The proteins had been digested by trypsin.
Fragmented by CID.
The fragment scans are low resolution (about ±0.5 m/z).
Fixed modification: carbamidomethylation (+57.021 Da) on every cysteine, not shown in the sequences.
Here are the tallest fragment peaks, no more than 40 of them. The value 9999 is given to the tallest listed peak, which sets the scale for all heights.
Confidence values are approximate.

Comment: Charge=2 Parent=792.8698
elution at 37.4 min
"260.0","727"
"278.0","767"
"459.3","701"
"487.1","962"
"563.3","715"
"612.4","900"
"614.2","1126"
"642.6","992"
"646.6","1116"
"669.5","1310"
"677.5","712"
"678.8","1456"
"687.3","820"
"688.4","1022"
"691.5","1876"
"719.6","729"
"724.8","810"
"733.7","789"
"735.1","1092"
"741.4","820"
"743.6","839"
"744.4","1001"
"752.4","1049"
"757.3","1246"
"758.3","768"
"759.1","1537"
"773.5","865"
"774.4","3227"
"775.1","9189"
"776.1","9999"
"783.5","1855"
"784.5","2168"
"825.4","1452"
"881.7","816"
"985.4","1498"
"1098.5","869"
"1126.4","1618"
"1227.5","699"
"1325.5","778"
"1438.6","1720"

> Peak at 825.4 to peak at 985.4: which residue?
A gap of 160.0 fits cysteine (C) with carbamidomethylation, residue mass 160.0.

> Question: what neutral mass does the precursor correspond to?
1583.725 Da; that is (m/z − 1.00728) times 2.

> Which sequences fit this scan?
1) DIEELCHNDQAIK [very high]

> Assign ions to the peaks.
459.3 = y4+ | 487.1 = b4+ | 614.2 = y10++ | 678.8 = y11++ | 688.4 = y6+ | 825.4 = y7+ | 985.4 = y8+ | 1098.5 = y9+ | 1126.4 = b9+ | 1227.5 = y10+ | 1325.5 = b11+ | 1438.6 = b12+